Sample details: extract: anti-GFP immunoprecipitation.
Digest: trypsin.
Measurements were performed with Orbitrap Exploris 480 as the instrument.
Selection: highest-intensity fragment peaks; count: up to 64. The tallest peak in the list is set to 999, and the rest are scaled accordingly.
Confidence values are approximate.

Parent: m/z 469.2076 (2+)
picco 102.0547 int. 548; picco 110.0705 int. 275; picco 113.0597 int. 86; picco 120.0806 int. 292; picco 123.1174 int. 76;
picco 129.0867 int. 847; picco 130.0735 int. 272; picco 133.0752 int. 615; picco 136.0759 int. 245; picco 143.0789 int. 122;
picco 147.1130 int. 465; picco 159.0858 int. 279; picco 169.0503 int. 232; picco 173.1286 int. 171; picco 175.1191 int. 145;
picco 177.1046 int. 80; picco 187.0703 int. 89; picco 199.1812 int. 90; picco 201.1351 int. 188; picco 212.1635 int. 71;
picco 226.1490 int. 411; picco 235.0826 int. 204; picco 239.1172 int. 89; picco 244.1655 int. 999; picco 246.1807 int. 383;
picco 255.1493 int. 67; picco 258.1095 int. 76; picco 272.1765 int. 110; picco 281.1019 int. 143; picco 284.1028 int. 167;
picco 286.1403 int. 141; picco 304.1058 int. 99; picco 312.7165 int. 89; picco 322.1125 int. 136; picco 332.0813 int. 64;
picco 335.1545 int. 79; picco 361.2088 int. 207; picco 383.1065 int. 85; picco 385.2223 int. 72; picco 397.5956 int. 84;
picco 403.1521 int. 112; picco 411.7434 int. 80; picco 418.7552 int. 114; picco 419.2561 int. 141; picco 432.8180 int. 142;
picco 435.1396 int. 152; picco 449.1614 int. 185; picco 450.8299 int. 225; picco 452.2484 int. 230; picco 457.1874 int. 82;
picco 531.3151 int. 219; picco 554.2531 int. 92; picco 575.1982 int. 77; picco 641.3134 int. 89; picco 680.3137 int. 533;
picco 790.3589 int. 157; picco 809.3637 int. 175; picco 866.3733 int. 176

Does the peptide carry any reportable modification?
Yes, methylthio (MMTS) blocking on C4.

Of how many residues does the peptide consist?
The peptide has 9 residues.

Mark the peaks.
{"y(1) +K": 147.11, "y(2) +V": 246.18, "y(3) +D": 361.21, "y(5) +GI": 531.32, "y(6) +C[Methylthio]": 680.31, "y(7) +E": 809.36, "y(8) +G": 866.37, "b(3) +AGE": 258.11, "E immonium": 102.05}

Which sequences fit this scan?
AGEC[Methylthio]GIDVK (almost certain)

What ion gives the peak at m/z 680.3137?
The ion y(6) gives the peak at m/z 680.3137; it corresponds to the last 6 residues (CGIDVK), charge 1+.

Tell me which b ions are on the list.
b3.